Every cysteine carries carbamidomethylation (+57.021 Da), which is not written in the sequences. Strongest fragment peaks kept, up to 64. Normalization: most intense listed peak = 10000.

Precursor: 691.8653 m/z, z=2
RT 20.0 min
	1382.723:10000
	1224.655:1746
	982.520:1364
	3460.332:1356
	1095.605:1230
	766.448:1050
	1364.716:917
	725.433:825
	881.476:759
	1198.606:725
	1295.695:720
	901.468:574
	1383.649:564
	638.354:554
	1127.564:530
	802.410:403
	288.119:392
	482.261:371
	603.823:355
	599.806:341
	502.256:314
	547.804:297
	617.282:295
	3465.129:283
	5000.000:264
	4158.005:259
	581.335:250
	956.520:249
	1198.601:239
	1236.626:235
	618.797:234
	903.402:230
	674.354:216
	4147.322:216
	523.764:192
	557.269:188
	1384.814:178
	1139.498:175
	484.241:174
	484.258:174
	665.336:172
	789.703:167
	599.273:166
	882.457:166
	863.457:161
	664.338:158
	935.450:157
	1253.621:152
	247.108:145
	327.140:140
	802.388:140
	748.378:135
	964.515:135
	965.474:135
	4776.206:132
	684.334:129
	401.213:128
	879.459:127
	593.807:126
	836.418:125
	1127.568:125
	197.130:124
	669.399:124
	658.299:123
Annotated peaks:
482.261,y(4)
581.335,y(5) +V
638.354,y(6) +G
766.448,y(7) +K
881.476,y(8) +D
982.520,y(9) +T
1095.605,y(10) +L
1224.655,y(11) +E
1295.695,y(12) +A
288.119,b(3) +SAE
502.256,b(5) +LT
617.282,b(6) +D
802.388,b(8) +KG
901.468,b(9) +V
1236.626,b(12) +YTA
618.797,b(12)++
863.457,y(8)-H2O
964.515,y(9)-H2O
603.823,y(11)-H2O++
484.241,b(5)-H2O
599.273,b(6)-H2O
523.764,b(10)-H2O++
1382.723,parent
Suggested sequence: SAELTDKGVYTAK
Posterior probability: 99%
Mods: none
Monoisotopic mass: 1381.7089 Da
Precursor mass error: +5.2 ppm
Share of listed intensity explained: 65%
Bonds covered: 10 of 12
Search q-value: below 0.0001
Order not shown by the fragments: Y10-A12

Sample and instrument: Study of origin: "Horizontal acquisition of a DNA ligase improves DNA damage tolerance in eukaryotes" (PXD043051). The sample was sourced from Adineta vaga. Sample details: material: whole animal soluble protein extract. Proteolysis: trypsin. Recorded on timsTOF Pro.